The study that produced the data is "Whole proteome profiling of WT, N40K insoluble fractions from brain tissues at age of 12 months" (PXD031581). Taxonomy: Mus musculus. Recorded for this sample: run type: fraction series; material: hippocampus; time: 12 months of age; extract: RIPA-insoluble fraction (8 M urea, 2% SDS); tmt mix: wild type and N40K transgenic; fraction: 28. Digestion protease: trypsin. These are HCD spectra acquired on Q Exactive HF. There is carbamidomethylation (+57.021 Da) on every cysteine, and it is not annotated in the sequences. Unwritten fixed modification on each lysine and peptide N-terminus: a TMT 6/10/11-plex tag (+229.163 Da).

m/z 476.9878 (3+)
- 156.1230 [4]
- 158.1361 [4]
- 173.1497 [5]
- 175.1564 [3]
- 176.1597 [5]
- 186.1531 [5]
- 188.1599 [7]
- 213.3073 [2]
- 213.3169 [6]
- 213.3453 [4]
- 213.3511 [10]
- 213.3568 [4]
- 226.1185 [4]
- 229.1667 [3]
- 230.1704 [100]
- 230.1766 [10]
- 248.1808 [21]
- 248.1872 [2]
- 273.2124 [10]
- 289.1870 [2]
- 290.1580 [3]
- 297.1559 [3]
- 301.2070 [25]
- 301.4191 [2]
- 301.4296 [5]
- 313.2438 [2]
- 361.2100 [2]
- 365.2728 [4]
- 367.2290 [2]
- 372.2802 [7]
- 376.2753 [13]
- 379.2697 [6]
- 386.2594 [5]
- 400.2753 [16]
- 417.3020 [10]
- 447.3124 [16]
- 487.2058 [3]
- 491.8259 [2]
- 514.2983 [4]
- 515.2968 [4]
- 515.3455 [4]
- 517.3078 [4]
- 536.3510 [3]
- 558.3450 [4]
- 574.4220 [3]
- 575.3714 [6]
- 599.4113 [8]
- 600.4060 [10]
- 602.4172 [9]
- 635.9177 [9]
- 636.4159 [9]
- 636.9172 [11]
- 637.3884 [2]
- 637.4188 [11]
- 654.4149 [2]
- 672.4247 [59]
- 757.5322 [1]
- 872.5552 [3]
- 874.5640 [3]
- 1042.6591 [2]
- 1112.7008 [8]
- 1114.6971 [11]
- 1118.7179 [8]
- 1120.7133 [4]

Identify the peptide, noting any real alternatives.
1) AVKPQAK: 99%

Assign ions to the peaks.
230.17: intact tag, 273.21: a1, 297.16: internal PQA, 301.21: b1, 372.28: a2, 376.28: y1, 379.27: b3(2+), 400.28: b2, 447.31: y2, 491.83: b5(2+), 515.35: y5(2+), 558.35: y3-17, 575.37: y3, 654.41: y4-18, 672.42: y4, 757.53: b3